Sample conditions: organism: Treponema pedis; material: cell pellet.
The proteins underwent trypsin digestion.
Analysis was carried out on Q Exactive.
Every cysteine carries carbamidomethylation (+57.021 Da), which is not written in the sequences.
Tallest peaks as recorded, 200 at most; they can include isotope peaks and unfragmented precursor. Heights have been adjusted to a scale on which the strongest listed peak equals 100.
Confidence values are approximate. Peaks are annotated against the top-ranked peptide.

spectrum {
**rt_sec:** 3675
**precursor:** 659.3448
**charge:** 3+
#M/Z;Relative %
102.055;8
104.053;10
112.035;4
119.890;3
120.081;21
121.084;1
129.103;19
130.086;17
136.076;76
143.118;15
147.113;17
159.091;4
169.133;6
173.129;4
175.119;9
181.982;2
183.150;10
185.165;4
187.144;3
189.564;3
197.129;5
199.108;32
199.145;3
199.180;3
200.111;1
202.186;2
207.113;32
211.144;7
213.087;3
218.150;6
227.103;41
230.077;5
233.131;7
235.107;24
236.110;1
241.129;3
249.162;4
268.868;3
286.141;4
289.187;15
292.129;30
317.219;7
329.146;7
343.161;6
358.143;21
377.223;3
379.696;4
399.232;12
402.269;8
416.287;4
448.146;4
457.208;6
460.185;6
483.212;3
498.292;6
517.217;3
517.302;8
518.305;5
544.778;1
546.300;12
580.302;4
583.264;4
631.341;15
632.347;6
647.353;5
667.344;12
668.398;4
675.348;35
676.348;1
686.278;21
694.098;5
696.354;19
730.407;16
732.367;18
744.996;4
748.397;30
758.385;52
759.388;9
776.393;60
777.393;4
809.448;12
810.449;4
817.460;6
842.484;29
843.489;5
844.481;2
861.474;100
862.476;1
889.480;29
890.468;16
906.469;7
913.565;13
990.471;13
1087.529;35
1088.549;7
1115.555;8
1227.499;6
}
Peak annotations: 102.06 is E immonium, 104.05 is M immonium, 120.08 is F immonium, 121.08 is F immonium isotope, 129.10 is y1-H2O+, 130.09 is y1-NH3+, 147.11 is y1+, 218.15 is y2+, 289.19 is y3+, 329.15 is internal VND, 343.16 is internal NDI, 358.14 is internal PEM, 379.70 is b6-H2O++, 399.23 is b3+, 402.27 is y4+, 457.21 is internal PEMV, 460.19 is internal MVND, 517.30 is y5+, 518.31 is a4+, 546.30 is b4+, 631.34 is y6+, 632.35 is y6+ isotope, 647.35 is a5+, 675.35 is b5+, 676.35 is b5+ isotope, 686.28 is internal PEMVND, 730.41 is y7+, 748.40 is a6+, 758.39 is b6-H2O+, 759.39 is b6-H2O+ isotope, 776.39 is b6+, 777.39 is b6+ isotope, 889.48 is b7+, 906.47 is b16-H2O++, 1087.53 is y10+, 1115.56 is b9+
Peptide: REIFETLPEMVNDIAAK (0.99)
Molecular formula: C87H142N22O28S
Error: +2.1 ppm
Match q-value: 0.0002
From protein: Electron transfer flavoprotein-quinoneoxidoreductase ydiS (TPE_1241, S6A3N8)
Location: 375-391
Residues whose order the peaks leave open: R1-I3, P8-E9
Looks chimeric with: YAGIGDIIVVAVK (2+), giving 235.11 is b2+, 292.13 is b3+, 317.22 is y3+, 416.29 is y4+, 913.57 is y9+